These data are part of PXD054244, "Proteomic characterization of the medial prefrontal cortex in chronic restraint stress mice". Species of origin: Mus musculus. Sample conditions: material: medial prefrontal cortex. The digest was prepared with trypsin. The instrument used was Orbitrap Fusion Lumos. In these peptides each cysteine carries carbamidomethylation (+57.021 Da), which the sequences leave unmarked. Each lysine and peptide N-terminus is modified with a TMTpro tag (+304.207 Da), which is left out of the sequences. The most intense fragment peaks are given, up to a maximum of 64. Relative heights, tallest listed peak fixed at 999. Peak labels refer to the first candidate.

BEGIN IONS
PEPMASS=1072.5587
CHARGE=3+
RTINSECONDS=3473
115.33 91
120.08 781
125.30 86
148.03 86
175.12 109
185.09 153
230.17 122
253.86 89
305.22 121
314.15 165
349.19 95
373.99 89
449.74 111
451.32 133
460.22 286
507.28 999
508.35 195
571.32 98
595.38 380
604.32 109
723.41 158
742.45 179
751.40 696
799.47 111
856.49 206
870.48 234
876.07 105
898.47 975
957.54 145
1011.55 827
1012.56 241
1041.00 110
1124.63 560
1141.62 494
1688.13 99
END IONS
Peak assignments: 451.32 [y1], 508.35 [y2], 595.38 [y3], 742.45 [y4], 799.47 [y5], 856.49 [y6], 957.54 [y7], 1141.62 [y9], 571.32 [y9^2], 507.28 [b2], 604.32 [b3], 751.40 [b4], 898.47 [b5], 1011.55 [b6], 1124.63 [b7], 870.48 [a5], 185.09 [internal PS], 460.22 [internal PSFQ], 120.08 [imm(F)], 305.22 [intact tag]
Call: SDPFFILPSFQSESSTPSTGGFSGK
Reliability: near certain, 99%
Next best: -
PTMs: only the fixed ones
Elemental formula: C134[13C]14H221N29[15N]4O46
Theoretical neutral mass: 3214.6320 Da
Mass error: +6.9 ppm
Share of listed intensity explained: 81%
Cleavages seen: 14 of 24
Protein's organism: Mus musculus
Measured neutral mass: 3214.654 Da